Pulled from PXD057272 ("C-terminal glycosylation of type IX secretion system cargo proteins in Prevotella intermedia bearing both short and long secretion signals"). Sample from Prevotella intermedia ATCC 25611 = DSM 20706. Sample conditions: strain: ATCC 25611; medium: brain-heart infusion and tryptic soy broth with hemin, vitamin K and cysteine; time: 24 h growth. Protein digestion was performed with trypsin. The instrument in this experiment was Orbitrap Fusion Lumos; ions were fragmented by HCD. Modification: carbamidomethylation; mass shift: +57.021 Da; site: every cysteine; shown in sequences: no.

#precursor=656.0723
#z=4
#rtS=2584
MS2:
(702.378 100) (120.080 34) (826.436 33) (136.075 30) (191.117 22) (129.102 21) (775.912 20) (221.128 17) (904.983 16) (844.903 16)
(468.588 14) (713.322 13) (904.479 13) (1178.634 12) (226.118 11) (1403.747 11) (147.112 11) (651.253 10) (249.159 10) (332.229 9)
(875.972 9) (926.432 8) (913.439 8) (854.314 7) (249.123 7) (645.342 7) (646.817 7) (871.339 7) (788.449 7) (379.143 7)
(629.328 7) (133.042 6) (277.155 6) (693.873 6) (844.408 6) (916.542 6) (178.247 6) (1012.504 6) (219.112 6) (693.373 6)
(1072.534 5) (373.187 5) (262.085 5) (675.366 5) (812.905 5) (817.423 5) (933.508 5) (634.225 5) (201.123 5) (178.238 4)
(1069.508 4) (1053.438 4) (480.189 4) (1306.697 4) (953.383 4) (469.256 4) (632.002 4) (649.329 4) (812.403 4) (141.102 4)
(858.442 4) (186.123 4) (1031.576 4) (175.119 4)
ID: AFCTGNYGVTFPQFDKIEVN[+0.9840]GKK
Confidence: 95%
Next best: none close
Molecular formula: C119H177N29O36S
Share of listed intensity explained: 77%
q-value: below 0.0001
Observed mass: 2620.260 Da
Fragment assignments: 120.080: F immonium, 129.102: y1-H2O, 133.042: C(cam) immonium, 136.075: Y immonium, 147.112: y1, 186.123: internal GK, 191.117: a2, 201.123: internal VT, 219.112: b2, 221.128: internal TF-CO, 226.118: internal PQ, 249.123: internal TF, 262.085: internal CT, 332.229: y3, 373.187: internal FPQ, 379.143: b3, 468.588: y12(3+), 480.189: b4, 634.225: b6-NH3, 645.342: y11-NH3(2+), 651.253: b6, 675.366: y6, 693.373: y12-H2O(2+), 693.873: y12-H2O(2+) iso1, 702.378: y12(2+), 775.912: y13(2+), 788.449: y7, 826.436: y14(2+), 854.314: b8-NH3, 871.339: b8, 875.972: y15(2+), 904.479: y16(2+), 904.983: y16(2+) iso1, 916.542: y8, 953.383: b9-NH3, 1031.576: y9, 1053.438: b10-H2O, 1178.634: y10, 1306.697: y11, 1403.747: y12